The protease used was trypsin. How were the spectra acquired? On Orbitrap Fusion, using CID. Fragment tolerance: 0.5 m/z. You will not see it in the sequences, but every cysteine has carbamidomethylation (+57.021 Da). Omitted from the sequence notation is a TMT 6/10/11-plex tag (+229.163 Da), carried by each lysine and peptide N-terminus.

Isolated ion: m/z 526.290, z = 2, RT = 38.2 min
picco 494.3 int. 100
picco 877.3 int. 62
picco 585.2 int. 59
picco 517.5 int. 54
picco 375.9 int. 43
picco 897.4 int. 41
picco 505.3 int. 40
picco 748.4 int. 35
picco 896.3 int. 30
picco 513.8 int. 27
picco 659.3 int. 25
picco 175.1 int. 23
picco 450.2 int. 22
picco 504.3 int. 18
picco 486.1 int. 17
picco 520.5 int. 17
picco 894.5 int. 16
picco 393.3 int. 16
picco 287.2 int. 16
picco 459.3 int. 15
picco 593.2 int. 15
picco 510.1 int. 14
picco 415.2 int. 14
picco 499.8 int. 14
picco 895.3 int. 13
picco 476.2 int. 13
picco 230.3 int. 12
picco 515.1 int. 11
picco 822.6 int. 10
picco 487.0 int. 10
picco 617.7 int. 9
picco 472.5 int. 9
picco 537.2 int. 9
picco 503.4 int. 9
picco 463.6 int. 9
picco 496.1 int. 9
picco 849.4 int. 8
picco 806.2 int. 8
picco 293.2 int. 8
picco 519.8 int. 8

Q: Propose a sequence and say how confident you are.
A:
* GQAVYER	95%

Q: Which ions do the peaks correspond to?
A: y1 +R at 175.1, b1 +G at 287.2, b2 +Q at 415.2, b3 +A at 486.1, b4 +V at 585.2, b4++ at 293.2, b5 +Y at 748.4, b6 +E at 877.3, y3-NH3 at 450.2, parent-H2O++ at 517.5

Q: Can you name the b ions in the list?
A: b1, b2, b3, b4, b5 and b6.

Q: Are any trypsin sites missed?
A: There are none.

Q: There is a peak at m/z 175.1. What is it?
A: The signal at m/z 175.1 corresponds to y1, namely the last residue (R), charge 1+.